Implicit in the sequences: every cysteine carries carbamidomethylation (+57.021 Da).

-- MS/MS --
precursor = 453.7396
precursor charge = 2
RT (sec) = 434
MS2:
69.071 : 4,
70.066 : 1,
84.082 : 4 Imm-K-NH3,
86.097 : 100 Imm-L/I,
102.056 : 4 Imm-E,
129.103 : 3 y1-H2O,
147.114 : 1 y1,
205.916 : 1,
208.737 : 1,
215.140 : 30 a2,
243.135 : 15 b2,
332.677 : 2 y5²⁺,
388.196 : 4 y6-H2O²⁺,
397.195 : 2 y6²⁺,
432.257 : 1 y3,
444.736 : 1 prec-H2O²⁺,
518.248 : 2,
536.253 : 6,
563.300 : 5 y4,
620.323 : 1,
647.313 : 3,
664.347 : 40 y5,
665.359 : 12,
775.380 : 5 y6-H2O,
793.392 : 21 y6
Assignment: IETMREK (confident, 99%)
Modified residues: none
Elemental formula: C37H67N11O13S
Calculated mass: 905.4641 Da
Explained intensity: 88%
Backbone bonds with an ion: 5 of 6
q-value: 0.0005
Protein match: Albumin (ALB, P02769)
Observed mass: 905.465 Da

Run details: Species: Homo sapiens. The sample: material: cell-derived xenograft tumor; extract: HA-agarose immunoprecipitate, tryptic digest. The digestion used trypsin. Note that the data were acquired on Q Exactive HF with HCD fragmentation.